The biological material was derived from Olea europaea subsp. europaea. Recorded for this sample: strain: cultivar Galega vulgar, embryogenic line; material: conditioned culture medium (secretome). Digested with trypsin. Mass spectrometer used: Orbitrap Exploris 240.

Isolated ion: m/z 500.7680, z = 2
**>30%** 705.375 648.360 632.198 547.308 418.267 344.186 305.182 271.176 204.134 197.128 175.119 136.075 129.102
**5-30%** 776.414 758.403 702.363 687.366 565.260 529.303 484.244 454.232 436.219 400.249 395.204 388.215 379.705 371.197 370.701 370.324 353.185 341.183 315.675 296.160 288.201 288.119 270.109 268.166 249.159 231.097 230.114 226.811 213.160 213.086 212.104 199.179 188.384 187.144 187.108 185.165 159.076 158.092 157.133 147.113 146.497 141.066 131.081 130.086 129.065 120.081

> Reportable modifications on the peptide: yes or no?
Yes, the following: cyclisation to pyroglutamate on the N-terminus.

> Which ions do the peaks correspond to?
147.113 is y1, 204.134 is y2, 305.182 is y3, 418.267 is y4, 547.308 is y5, 648.360 is y6, 705.375 is y7, 776.414 is y8, 296.160 is b3, 353.185 is b4, 454.232 is b5, 129.102 is y1-H2O, 130.086 is y1-NH3, 187.108 is y2-NH3, 529.303 is y5-H2O, 315.675 is y6-H2O++, 687.366 is y7-H2O, 344.186 is y7-H2O++, 758.403 is y8-H2O, 379.705 is y8-H2O++, 436.219 is b5-H2O, 565.260 is b6-H2O, 197.128 is a2, 268.166 is a3, 129.065 is int. AG, 131.081 is int. GT-CO, 141.066 is int. GT-H2O, 159.076 is int. GT, 212.104 is int. AGT-H2O, 213.086 is int. TE-H2O, 230.114 is int. AGT, 231.097 is int. TE, 270.109 is int. GTE-H2O, 288.119 is int. GTE

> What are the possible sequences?
(-17.03)-QIAGTELTGK
Conf.: 99%
Could also be: none close

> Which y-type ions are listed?
y1, y2, y3, y4, y5, y6, y7 and y8.

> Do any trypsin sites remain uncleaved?
No.

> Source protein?
Superoxide dismutase (OLEA9_A108938, A0A8S0QZH7), residues 84 to 93.

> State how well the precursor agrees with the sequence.
The m/z calculates to 500.7691, so the error is -2.2 ppm.